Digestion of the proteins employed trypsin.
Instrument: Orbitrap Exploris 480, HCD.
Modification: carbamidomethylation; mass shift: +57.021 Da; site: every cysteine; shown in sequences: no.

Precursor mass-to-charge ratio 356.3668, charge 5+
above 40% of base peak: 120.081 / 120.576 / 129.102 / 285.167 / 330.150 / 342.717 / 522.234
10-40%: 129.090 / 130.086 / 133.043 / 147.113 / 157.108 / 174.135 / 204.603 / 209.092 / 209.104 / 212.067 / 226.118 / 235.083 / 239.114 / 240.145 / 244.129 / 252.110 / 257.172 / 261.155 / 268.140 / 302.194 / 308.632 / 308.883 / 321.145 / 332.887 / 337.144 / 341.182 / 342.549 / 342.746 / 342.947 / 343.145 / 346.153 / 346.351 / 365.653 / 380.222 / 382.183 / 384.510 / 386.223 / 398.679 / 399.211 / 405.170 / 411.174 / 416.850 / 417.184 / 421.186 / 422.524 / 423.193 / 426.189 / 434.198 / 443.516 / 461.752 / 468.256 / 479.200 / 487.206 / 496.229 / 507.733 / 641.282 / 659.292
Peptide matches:
- RQNNNHFAHHTCNK | firm, 99%
PTMs: only the fixed ones
Monoisotopic mass: 1776.7975 Da
Matched intensity: 54%
Bonds covered: 12 of 13
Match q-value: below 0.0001
Ions assigned:
129.102 y1-H2O
285.167 b2
330.150 y5 2+
120.081 imm F
522.234 y4
130.086 y1-NH3
147.113 y1
659.292 y5
399.211 b3
321.145 y5-H2O 2+
398.679 y6 2+
421.186 y3
257.172 a2
507.733 y8 2+
382.183 b3-NH3
261.155 y2
268.140 b2-NH3
384.510 y9 3+
422.524 y10 3+
434.198 y7 2+
496.229 b4-NH3
252.110 internal-NH
239.114 internal-HT
133.043 imm C(cam)
641.282 y5-H2O
244.129 y2-NH3
209.104 internal-AH